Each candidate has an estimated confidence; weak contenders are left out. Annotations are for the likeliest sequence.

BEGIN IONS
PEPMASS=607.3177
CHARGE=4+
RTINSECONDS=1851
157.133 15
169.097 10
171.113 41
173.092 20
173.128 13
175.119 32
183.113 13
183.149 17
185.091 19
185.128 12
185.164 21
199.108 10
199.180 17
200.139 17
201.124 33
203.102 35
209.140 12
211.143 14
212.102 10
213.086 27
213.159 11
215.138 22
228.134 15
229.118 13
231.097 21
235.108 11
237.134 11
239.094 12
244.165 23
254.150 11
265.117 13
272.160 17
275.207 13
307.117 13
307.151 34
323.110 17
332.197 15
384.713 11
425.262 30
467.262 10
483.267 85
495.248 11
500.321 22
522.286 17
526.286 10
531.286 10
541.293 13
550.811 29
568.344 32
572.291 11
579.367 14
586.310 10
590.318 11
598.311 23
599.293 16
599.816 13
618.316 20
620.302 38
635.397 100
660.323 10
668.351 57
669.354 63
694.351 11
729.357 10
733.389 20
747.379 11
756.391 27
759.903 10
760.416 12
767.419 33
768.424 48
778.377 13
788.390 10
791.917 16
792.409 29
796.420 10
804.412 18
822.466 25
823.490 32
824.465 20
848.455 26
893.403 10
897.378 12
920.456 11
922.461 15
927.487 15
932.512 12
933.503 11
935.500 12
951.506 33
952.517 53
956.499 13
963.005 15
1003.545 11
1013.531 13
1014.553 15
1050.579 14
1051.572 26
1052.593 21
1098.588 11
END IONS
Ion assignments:
m/z 635.397: y5
m/z 171.113: b2
m/z 175.119: y1
m/z 425.262: y3
m/z 756.391: y13++
m/z 848.455: y15++
m/z 244.165: a3
m/z 618.316: y11++
m/z 272.160: b3
m/z 791.917: y14++
m/z 963.005: y18++
m/z 927.487: y17++
m/z 1013.531: y19++
m/z 1098.588: y10
m/z 747.379: y13-H2O++
m/z 254.150: b3-H2O
m/z 660.323: b7
Potential peptides:
1) VATETASALAYLHSSAAM[Oxidation]PIIHR, probability 99%
Mods: oxidation on M18; Elemental formula: C106H172N30O33S; Monoisotopic mass: 2425.2424 Da; Precursor error: -0.3 ppm; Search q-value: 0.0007
Likely also present: HVVFGQVVEGYDVIKK/3 at m/z 606.34, with b2 237.134, y2 275.207, b6 668.351, b7 767.419, y7 822.466, y9 1050.579

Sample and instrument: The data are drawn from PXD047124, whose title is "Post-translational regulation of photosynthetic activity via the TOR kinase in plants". The sample analysed here came from Nicotiana benthamiana. Conditions of this sample: material: leaf; treatment: biotin labelling; extract: streptavidin enrichment of biotinylated proteins. Cleavage enzyme: trypsin. Fragmentation: HCD; instrument: Q Exactive.